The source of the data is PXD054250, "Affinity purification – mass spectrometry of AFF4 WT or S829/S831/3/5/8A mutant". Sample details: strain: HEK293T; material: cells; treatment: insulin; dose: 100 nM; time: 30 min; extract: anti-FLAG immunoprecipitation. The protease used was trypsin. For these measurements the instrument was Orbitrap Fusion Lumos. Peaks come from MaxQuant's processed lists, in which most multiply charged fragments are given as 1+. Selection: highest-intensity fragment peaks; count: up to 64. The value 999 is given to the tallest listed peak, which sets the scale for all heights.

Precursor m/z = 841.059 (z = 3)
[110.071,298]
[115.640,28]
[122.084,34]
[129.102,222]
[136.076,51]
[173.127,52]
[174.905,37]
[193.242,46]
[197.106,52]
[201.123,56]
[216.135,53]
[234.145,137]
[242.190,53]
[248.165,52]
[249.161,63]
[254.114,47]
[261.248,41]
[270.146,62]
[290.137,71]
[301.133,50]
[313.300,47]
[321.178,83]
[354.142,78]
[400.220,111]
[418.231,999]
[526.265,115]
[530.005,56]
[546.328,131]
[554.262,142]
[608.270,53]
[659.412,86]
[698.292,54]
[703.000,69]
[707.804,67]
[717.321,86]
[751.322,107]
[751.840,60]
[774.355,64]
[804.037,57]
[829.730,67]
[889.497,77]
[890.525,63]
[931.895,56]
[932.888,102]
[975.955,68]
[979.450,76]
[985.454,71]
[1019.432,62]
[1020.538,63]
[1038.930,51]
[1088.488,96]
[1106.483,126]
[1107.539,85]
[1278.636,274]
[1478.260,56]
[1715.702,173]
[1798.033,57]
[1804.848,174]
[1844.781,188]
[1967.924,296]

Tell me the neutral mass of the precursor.
It is 2520.155 Da, since (m/z − 1.00728) × 3 gives that value.

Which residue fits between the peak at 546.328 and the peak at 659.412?
The observed gap, 113.084, agrees with the residue mass of leucine or isoleucine (L/I), 113.084.

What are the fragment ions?
234.145 [y2 +SK]; 321.178 [y3 +S]; 418.231 [y4 +P]; 546.328 [y5 +K]; 659.412 [y6 +L]; 889.497 [y8 +TE]; 1020.538 [y9 +M]; 1278.636 [y12 +GNS]; 1804.848 [y17]; 1967.924 [y18 +Y]; 774.355 [y21^3 +SEH]; 201.123 [b2 +LS]; 554.262 [b5 +SEH]; 717.321 [b6 +Y]; 1019.432 [b9 +SSQ]; 1106.483 [b10 +S]; 707.804 [b13^2 +HGN]; 751.322 [b14^2 +S]; 931.895 [b17^2 +MTE]; 129.102 [y1-18]; 216.135 [y2-18]; 400.220 [y4-18]; 975.955 [y18-17^2]; 270.146 [b3-18]; 1715.702 [b16-18]; 1844.781 [b17-18]; 173.127 [a2]; 526.265 [a5]; 301.133 [int. HY]; 354.142 [int. SEH]; 110.071 [imm(H)]; 136.076 [imm(Y)]

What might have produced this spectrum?
LSSEHYSSQSHGNSMTELKPSSK
Reliability: high, 99%